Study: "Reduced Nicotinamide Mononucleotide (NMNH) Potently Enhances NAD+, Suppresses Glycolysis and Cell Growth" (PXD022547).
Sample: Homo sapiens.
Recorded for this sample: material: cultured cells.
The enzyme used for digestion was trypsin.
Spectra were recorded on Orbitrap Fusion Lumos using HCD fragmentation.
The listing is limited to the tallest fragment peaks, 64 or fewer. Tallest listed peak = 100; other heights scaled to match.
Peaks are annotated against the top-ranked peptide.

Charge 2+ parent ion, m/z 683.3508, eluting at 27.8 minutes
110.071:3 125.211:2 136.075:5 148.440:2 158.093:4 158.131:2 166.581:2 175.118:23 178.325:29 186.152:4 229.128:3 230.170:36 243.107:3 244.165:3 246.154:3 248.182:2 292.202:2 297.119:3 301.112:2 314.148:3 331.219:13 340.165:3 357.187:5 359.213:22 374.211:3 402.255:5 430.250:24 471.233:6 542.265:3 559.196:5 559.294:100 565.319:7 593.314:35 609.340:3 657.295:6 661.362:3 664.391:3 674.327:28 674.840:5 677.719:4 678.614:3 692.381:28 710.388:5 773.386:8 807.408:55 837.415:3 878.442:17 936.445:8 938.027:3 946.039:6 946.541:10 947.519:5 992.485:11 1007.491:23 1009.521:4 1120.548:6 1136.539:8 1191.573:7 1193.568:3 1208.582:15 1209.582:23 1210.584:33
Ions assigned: y1 175.118, y2 246.154, y3 374.211, y5 559.294, y6 674.327, y7 773.386, y8 936.445, y9 1007.491, b1 359.213, b2 430.250, b3 593.314, b4 692.381, b5 807.408, b6 878.442, b7 992.485, b8 1120.548, b9 1191.573, y1-NH3 158.093, y2-NH3 229.128, y3-NH3 357.187, y4-NH3 471.233, y5-NH3 542.265, y6-NH3 657.295, a1 331.219, a2 402.255, a3 565.319, parent-NH3++ 674.840, internal NQ 243.107, internal N[Deamidated]AN 301.112, Y immonium 136.075, whole tag 230.170
First choice: [TMT6plex]-EAYVN[Deamidated]ANQAR
Probability correct: 99%
Mods: a TMT 6/10/11-plex tag on the N-terminus and deamidation on N5
Formula: C55[13C]4H93N16[15N]O20
Mass error: -1.2 ppm
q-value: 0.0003
Source protein: Mini-chromosome maintenance complex-binding protein (MCMBP, Q9BTE3)
Position in protein: 143-152